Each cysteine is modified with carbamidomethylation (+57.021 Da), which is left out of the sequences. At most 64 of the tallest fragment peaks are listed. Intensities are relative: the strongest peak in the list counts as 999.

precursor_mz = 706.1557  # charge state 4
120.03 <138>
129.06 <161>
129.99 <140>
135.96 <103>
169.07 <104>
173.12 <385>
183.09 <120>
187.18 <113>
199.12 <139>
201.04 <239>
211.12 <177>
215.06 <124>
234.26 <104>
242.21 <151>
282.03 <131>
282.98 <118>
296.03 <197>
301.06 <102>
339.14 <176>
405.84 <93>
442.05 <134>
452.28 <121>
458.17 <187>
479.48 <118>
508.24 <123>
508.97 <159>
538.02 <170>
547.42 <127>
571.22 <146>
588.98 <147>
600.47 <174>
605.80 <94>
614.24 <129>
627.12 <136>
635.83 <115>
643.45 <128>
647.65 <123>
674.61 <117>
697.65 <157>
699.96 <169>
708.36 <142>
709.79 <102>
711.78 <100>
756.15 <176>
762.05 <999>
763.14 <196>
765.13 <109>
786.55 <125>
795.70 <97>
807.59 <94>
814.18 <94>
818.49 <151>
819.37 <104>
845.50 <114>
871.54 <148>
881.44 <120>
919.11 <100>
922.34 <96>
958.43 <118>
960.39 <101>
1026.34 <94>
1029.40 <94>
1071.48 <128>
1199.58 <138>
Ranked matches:
* TVDCLQGVLTVIPLQLLSYHIAVLR | 0.90
PTMs: only the fixed ones
Chemical formula: C129H217N33O35S
Share of listed intensity explained: 33%
Protein's organism: Drosophila melanogaster
Precursor neutral mass: 2820.594 Da
Stretches of unproven order: T1-V2, D3-L5, Q6-V11, P13-L16, A22-R25
What each peak is: 762.05 -> y13^2; 173.12 -> a2; 201.04 -> b2; 458.17 -> y4; 756.15 -> b7-H2O; 818.49 -> y14^2; 871.54 -> y7; 588.98 -> b5; 571.22 -> y5; 708.36 -> y6; 1071.48 -> y9; 183.09 -> b2-H2O; 958.43 -> y8; 135.96 -> immonium Y

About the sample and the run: Species in the dataset: Drosophila melanogaster and Homo sapiens. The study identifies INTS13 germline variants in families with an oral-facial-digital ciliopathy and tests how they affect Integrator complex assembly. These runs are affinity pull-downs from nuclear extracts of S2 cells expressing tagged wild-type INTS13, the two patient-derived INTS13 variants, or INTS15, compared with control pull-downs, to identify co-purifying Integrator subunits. The sample: strain: S2. The peptides come from proteins digested with trypsin. Analysis was carried out on Orbitrap Fusion. Expect fragment mass errors of up to 0.5 m/z.